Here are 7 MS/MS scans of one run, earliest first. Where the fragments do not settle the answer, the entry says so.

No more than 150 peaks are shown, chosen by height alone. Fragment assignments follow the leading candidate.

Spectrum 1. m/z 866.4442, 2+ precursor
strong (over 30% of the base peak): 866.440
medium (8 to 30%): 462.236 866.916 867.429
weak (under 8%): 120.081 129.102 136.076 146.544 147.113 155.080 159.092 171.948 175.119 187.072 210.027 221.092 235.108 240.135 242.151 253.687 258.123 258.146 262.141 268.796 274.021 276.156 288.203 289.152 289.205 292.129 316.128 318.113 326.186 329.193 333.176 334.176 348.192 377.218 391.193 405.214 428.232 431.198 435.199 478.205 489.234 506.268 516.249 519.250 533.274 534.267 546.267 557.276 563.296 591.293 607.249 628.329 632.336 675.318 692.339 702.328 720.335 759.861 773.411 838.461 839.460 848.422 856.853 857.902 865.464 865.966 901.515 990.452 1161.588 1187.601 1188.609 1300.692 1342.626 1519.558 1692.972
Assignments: 175.119 = y1, 187.072 = b2, 288.203 = y2, 289.205 = y2 isotope, 318.113 = b3, 431.198 = b4, 628.329 = y5-NH3, 773.411 = y6, 901.515 = y7, 1187.601 = y10, 1188.609 = y10 isotope, 1300.692 = y11
Top hit: GEMLLNGDKQEVEIR as its M+1 isotope (probable, 90%)
Backbone bonds with an ion: 8 of 14 | From protein: Queuosine 5'-phosphate N-glycosylase/hydrolase (QNG1, G3X8U3)

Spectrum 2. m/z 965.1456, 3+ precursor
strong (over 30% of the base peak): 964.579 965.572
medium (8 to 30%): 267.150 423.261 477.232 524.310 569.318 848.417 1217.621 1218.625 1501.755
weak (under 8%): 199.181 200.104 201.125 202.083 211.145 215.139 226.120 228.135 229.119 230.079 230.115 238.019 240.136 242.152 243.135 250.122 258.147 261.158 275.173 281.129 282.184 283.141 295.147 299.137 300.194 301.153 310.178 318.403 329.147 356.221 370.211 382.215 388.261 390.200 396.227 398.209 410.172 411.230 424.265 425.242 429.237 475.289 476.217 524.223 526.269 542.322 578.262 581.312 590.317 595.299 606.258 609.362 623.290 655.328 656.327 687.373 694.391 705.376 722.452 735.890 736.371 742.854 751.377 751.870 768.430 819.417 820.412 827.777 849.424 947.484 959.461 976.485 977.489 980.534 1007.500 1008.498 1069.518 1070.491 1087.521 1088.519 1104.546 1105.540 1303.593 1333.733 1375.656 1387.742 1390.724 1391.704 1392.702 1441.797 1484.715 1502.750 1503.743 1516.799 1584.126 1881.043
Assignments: 230.115 = y4-H2O 2+, 258.147 = y2-H2O, 267.150 = a2, 281.129 = PSN-H2O internal, 283.141 = SNV-H2O internal, 295.147 = b2, 299.137 = PSN internal, 301.153 = SNV internal, 329.147 = DNV internal, 390.200 = y3, 398.209 = PSNV internal, 410.172 = b3, 476.217 = FDNV internal, 477.232 = y4, 524.223 = b4, 526.269 = PSNVQ internal, 590.317 = y5, 606.258 = b5-NH3, 623.290 = b5, 735.890 = b13-NH3 2+, 736.371 = b6, 742.854 = y14-NH3 2+, 751.377 = y14 2+, 848.417 = y8, 849.424 = y8 isotope, 959.461 = y9-NH3, 976.485 = y9, 977.489 = y9 isotope, 1069.518 = y20-H2O 2+, 1087.521 = y10-NH3, 1088.519 = y10-NH3 isotope, 1104.546 = y10, 1105.540 = y10 isotope, 1390.724 = b12, 1484.715 = y14-NH3, 1501.755 = y14, 1502.750 = y14 isotope, 1503.743 = y14 2nd isotope
Top hit: FFDNVINKDSPLPSNVQQGSNISNEK as its M+2 isotope (possible, 50%); alternatively FFDNVIN[Deamidated]KDSPLPSNVQQGSNISNEK as its M+1 isotope (possible, 40%)
The 1 Da shift has two readings: isotope or deamidation.
From protein: TBC1 domain family member 8B (Tbc1d8b, A3KGB4)

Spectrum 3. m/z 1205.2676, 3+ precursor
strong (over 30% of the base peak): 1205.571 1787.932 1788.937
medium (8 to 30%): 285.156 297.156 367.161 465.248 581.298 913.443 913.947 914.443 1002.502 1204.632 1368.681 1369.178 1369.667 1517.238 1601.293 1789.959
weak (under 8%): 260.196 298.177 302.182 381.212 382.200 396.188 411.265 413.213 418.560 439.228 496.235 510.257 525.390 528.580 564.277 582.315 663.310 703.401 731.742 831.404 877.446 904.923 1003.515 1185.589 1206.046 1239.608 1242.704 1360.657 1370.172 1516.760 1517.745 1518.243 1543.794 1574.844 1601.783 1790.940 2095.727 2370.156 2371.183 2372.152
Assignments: 260.196 = y2, 285.156 = b3, 297.156 = QPA internal, 367.161 = PPGD internal, 396.188 = b4-NH3, 413.213 = b4, 439.228 = PAAQA internal, 510.257 = b5, 564.277 = b6-NH3, 581.298 = b6, 877.446 = b9, 1185.589 = y25 2+, 1242.704 = y13, 1368.681 = y29 2+, 1369.178 = y29 2+ isotope, 1516.760 = y32 2+, 1543.794 = y16, 2370.156 = y25
Top hit: GNLQPAPAQPPGDPAAQASVSN[Deamidated]GEDAGGGVGKELVDLK as its M+1 isotope (possible, 55%); alternatively another sequence or form (possible, 45%)

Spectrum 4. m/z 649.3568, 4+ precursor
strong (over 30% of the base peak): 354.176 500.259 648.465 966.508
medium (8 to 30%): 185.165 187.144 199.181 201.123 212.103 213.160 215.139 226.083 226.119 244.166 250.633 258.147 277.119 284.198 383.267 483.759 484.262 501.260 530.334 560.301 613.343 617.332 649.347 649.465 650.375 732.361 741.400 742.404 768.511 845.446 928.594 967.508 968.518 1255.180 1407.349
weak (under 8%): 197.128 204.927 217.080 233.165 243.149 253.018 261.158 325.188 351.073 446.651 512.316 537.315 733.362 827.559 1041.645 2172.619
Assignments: 250.633 = y4 2+, 284.198 = b3, 325.188 = IPN internal, 354.176 = PQQ internal, 383.267 = b4, 483.759 = y8 2+, 484.262 = y8 2+ isotope, 500.259 = y4, 501.260 = y4 isotope, 512.316 = b5, 613.343 = y5, 741.400 = y6, 742.404 = y6 isotope, 966.508 = y8, 967.508 = y8 isotope, 968.518 = y8 2nd isotope
Top hit: VALVEFANNLNQSLIPQQIPNNR as its M+2 isotope (likely, 70%); alternatively VALVEFAN[Deamidated]NLNQSLIPQQIPNNR as its M+1 isotope (unlikely, 10%); alternatively another sequence or form (unlikely, 20%)
The 1 Da shift has two readings: isotope or deamidation.
From protein: PNMA family member 6E (Pnma6e, A0A140LIU8)

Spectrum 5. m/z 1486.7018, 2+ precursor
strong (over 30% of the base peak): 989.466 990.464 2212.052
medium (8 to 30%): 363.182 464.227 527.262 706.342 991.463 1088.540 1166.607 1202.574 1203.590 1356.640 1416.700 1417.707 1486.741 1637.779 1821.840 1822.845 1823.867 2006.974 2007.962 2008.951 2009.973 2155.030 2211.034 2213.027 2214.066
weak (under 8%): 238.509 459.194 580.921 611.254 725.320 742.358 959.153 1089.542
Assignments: 363.182 = y3, 459.194 = b4, 464.227 = y4, 706.342 = y6, 742.358 = b7-H2O, 989.466 = y8, 990.464 = y8 isotope, 991.463 = y8 2nd isotope, 1088.540 = y9, 1089.542 = y9 isotope, 1417.707 = y12, 1637.779 = y14, 1822.845 = y16, 2007.962 = y18, 2008.951 = y18 isotope, 2155.030 = y19
Top hit: ASNWSTIGFGQGQGYTIN[Deamidated]VPWNQTGMR as its M+1 isotope (possible, 40%); alternatively ASNWSTIGFGQGQGYTINVPWNQTGMR as its M+2 isotope (unlikely, 30%); alternatively ASNWSTIGFGQGQ[Deamidated]GYTINVPWNQTGMR as its M+1 isotope (unlikely, 15%); alternatively another sequence or form (unlikely, 15%)
The 1 Da shift has two readings: isotope or deamidation.
From protein: Protein deacetylase HDAC6 (Hdac6, Q9Z2V5)

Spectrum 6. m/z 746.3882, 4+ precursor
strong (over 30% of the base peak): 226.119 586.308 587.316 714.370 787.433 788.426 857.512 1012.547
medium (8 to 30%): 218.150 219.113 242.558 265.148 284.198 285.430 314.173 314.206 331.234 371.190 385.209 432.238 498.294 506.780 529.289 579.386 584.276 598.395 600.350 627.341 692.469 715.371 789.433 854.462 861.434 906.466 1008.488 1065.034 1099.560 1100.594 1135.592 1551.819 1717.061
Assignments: 226.119 = PGA internal, 265.148 = y4 2+, 314.173 = b3, 371.190 = LEQ internal, 385.209 = b4, 432.238 = y3, 498.294 = b5, 529.289 = y4, 586.308 = y5, 587.316 = y5 isotope, 627.341 = b6, 714.370 = y6, 715.371 = y6 isotope, 854.462 = b8, 861.434 = y7, 1551.819 = b14
Top hit: ALEALEQVLEEAVRPGADSAAFQGPWAR as its M+1 isotope (probable, 90%)
Backbone bonds with an ion: 11 of 27 | From protein: Dynein axonemal assembly factor 5 (Dnaaf5, B9EJR8)

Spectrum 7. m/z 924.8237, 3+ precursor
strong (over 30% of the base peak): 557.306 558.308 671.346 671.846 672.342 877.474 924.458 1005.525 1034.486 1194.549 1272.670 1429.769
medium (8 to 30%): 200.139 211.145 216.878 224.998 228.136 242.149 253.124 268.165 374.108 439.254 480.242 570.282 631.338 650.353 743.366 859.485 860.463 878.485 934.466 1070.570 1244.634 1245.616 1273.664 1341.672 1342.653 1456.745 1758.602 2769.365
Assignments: 200.139 = a2, 211.145 = PL internal, 228.136 = b2, 268.165 = PLG internal, 439.254 = PLLD internal, 480.242 = y9-H2O 2+, 557.306 = y5, 558.308 = y5 isotope, 671.346 = y13 2+, 671.846 = y13 2+ isotope, 672.342 = y13 2+ 2nd isotope, 743.366 = y7, 860.463 = b9-NH3, 877.474 = b9, 878.485 = b9 isotope, 1034.486 = y10, 1070.570 = b11-NH3, 1244.634 = y12, 1341.672 = y13, 1429.769 = b15
Top hit: QVPLGPDGLPLLDGGPPLGSFADGPLDR as its M+2 isotope (probable, 90%)
Backbone bonds with an ion: 7 of 27 | From protein: Splicing regulator ARVCF (Arvcf, P98203)

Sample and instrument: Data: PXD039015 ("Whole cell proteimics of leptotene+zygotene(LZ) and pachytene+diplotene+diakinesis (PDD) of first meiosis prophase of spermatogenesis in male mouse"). The sample is from Mus musculus. Enzymatic digestion was performed using trypsin. The spectra come from Q Exactive Plus, and fragmentation was by HCD.